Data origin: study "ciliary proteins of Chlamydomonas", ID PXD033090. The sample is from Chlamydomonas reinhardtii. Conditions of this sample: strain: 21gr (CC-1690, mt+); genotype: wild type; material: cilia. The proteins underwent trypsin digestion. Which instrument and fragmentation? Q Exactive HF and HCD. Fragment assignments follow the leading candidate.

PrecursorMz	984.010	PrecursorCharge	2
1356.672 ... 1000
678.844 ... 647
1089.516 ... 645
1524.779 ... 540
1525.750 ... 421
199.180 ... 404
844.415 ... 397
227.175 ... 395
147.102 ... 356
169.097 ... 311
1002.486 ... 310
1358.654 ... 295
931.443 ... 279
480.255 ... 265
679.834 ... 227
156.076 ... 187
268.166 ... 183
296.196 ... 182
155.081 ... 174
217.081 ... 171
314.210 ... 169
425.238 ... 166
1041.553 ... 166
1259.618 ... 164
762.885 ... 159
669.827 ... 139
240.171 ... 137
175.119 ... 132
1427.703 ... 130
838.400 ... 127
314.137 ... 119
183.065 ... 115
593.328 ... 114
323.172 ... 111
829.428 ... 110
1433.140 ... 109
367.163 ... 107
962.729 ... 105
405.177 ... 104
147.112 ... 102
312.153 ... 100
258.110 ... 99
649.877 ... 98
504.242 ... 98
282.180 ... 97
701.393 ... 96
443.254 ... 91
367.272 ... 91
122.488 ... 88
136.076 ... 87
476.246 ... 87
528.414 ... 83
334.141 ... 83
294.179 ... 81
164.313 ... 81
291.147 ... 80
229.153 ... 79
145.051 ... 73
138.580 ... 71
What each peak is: 175.119 y1, 844.415 y7, 931.443 y8, 1002.486 y9, 1089.516 y10, 1259.618 y12, 1356.672 y13, 678.844 y13++, 1427.703 y14, 1524.779 y15, 762.885 y15++, 227.175 b2, 314.210 b3, 443.254 b4, 669.827 y13-H2O++, 296.196 b3-H2O, 425.238 b4-H2O, 593.328 b6-H2O, 199.180 a2, 155.081 internal PG, 169.097 internal PA, 217.081 internal SE, 268.166 internal PGI, 314.137 internal SEP, 323.172 internal PAPG
Peptide: LLSEPAPGISASPSEENLR [99%]
Formula: C84H139N23O31; Monoisotopic mass: 1966.0007 Da; Cleavages seen: 11 of 18; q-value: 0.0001; Order taken from the database: G8-I9, P13-L18